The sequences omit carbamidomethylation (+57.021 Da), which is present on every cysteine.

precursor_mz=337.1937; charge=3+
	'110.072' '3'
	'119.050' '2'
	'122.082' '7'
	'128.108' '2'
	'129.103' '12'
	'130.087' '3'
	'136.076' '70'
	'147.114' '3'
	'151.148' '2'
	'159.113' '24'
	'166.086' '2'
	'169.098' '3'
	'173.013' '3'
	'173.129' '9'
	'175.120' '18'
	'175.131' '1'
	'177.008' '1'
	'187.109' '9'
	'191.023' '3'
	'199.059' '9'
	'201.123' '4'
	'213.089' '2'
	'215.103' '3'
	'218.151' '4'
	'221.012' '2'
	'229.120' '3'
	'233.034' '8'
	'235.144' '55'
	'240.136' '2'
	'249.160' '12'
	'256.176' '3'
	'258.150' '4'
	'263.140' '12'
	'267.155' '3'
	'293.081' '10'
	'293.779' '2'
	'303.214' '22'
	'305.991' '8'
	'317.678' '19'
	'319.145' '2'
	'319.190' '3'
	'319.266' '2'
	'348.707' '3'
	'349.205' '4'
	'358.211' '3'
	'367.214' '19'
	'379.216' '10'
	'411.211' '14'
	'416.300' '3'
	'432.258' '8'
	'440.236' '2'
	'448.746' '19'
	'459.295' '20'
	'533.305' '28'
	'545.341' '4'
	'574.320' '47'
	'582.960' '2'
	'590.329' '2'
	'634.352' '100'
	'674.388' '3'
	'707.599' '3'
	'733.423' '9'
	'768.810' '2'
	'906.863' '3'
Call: IYVTTEKR
Est. probability: 99%
Could also be: none
Calculated monoisotopic mass: 1008.5604 Da
Error: -1.1 ppm
Bond coverage: 7 of 7
From protein: Alpha-N-acetylgalactosaminide alpha-2,6-sialyltransferase 3 (ST6GALNAC3, Q8NDV1)
Position in protein: 185-192
Taxon: Homo sapiens
Order not shown by the fragments: none
Explained peaks: 175.120 (y1) | 303.214 (y2) | 432.258 (y3) | 533.305 (y4) | 267.155 (y4(2+)) | 634.352 (y5) | 317.678 (y5(2+)) | 733.423 (y6) | 367.214 (y6(2+)) | 448.746 (y7(2+)) | 258.150 (y4-18(2+)) | 440.236 (y7-17(2+)) | 358.211 (b3-18) | 249.160 (a2) | 173.129 (int(VT-28)) | 201.123 (int(VT)) | 235.144 (int(YV-28)) | 263.140 (int(YV)) | 136.076 (imm. Y)

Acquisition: The sample was obtained from Homo sapiens. The spectra were recorded with HCD fragmentation.